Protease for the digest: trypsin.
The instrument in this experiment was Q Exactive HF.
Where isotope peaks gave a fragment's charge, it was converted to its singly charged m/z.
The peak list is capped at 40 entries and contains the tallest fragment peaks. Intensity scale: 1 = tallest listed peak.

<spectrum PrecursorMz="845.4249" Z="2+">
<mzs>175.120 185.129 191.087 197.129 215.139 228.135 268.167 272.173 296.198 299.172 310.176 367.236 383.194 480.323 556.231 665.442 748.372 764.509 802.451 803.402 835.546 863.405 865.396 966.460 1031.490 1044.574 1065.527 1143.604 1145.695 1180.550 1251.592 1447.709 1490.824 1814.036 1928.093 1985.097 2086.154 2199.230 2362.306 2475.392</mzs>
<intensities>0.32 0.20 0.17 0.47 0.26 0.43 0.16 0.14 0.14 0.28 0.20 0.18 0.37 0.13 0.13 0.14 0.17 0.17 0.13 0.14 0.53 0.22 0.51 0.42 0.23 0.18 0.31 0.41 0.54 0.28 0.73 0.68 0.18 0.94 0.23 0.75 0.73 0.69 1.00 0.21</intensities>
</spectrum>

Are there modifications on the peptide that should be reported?
The answer is no.

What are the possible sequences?
1. EIPVADVYDEVVEGR, probability 90%

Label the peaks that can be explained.
y11 = 1251.592; y13 = 1447.709; y8 = 966.460; internal-PVAD = 383.194; y1 = 175.120; y9 = 1065.527; y10 = 1180.550; a2 = 215.139; internal-PVA = 268.167; y7 = 803.402

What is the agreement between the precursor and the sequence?
The error is +5.6 ppm relative to the theoretical m/z of 845.4201.

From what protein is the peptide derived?
Phenolphthiocerol synthesis polyketide synthase type I Pks15/1 (SRIMR7_01380, A0ABY3YSA7), residues 1072 to 1086.

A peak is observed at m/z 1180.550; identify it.
The m/z 1180.550 peak is y10, meaning the last 10 residues (DVYDEVVEGR), charge 1+.